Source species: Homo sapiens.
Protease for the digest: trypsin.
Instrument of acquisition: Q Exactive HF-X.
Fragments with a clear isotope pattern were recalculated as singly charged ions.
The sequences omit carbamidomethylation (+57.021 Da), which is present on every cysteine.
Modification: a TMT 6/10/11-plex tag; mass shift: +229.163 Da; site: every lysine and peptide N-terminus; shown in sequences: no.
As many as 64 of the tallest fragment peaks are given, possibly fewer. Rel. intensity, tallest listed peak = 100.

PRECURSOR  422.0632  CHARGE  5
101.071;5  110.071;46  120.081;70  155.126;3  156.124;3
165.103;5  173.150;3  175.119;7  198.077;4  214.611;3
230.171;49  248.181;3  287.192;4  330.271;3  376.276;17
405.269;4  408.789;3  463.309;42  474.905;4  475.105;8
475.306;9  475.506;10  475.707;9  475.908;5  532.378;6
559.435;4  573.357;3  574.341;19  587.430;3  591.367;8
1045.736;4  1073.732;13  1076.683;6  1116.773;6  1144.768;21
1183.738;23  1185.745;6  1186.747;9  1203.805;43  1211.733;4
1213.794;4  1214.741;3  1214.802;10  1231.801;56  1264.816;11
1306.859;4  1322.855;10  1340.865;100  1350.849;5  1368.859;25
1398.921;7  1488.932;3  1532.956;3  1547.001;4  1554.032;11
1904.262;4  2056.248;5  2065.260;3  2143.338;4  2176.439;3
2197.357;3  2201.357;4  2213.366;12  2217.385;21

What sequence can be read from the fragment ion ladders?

Neutral precursor mass: 2105.280 Da, from m/z 422.0632 at charge 5+.

y ladder, starting at 19.018 for water plus a proton, read from the C-terminus:
y1 376.276: +357.258 = K(+229.16)
y2 463.309: +87.033 = S
y3 591.367: +128.058 = Q
The gap from the last y ion to the whole peptide (MH+) is 1514.92, which corresponds to a gap, left open

From a start of one proton (1.007), the b ions read from the N-terminal end:
b1 587.430: +586.423 = K(+229.16) with the terminal +229.16
b3 1073.732: +486.302 = maybe E + K(+229.16); order not shown
b4 1144.768: +71.036 = A
b5 1231.801: +87.033 = S
b6 1368.859: +137.058 = H

Given the precursor mass, the b ion at 1368.859 and the y ion at 591.367 break bonds that are 147.07 apart: F

Partial sequence: K[486.302]ASHFQSK.

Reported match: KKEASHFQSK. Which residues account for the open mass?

486.302: K(tmt)E, 486.300 by calculation
Its calculated mass is 2105.277 Da, and the precursor gives 2105.280.

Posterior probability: 99%
Peak labels: Imm-Q = 101.071, Imm-H = 110.071, Imm-F = 120.081, cleaved tag = 230.171, y1+ = 376.276, y2+ = 463.309, a1+ = 559.435, y3-H2O+ = 573.357, y3-NH3+ = 574.341, b1+ = 587.430, y3+ = 591.367, a3+ = 1045.736, b3+ = 1073.732, a4+ = 1116.773, b4+ = 1144.768, a5+ = 1203.805, b5-H2O+ = 1213.794, b5+ = 1231.801, a6+ = 1340.865, b6-H2O+ = 1350.849, b6+ = 1368.859